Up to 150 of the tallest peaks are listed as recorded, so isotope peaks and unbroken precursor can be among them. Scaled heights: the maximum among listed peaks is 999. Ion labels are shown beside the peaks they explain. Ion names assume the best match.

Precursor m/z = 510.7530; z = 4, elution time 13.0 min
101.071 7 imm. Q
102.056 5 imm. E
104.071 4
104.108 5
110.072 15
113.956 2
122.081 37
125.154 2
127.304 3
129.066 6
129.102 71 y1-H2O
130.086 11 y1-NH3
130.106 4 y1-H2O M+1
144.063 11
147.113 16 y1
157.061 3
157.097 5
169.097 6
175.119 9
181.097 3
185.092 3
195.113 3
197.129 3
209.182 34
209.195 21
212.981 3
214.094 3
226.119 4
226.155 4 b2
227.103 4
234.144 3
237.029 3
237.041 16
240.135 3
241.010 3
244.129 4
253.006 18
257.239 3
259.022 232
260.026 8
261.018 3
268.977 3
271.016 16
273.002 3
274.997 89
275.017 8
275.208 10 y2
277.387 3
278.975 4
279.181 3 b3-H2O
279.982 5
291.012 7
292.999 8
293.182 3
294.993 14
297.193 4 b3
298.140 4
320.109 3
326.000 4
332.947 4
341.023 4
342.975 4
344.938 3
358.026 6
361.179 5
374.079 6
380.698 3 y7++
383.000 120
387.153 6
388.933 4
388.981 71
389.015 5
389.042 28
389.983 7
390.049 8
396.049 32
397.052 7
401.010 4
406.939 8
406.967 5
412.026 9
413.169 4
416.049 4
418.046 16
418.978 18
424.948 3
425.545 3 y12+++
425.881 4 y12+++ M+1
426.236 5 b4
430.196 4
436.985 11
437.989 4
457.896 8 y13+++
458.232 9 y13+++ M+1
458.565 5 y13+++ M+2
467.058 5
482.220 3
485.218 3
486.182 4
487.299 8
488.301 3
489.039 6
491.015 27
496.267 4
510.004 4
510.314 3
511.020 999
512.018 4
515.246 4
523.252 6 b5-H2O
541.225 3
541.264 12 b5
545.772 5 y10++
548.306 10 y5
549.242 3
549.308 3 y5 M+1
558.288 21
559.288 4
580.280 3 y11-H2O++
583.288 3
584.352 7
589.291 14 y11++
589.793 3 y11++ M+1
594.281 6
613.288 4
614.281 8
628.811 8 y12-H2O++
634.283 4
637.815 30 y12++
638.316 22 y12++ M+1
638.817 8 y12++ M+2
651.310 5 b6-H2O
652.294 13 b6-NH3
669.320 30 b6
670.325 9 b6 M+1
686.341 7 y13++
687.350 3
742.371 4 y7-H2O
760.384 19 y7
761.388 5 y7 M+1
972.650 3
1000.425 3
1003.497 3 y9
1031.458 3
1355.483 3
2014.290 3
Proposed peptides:
  KPAEDQPPSSDKPDSGEKK	99%
Mods: none; Calculated monoisotopic mass: 2038.9807 Da; Bond coverage: 13 of 18

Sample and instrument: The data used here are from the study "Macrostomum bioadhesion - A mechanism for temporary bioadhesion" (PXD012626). Taxonomy: Macrostomum lignano. The sample: strain: DV1. The protease used was trypsin. Measured on Q Exactive (HCD).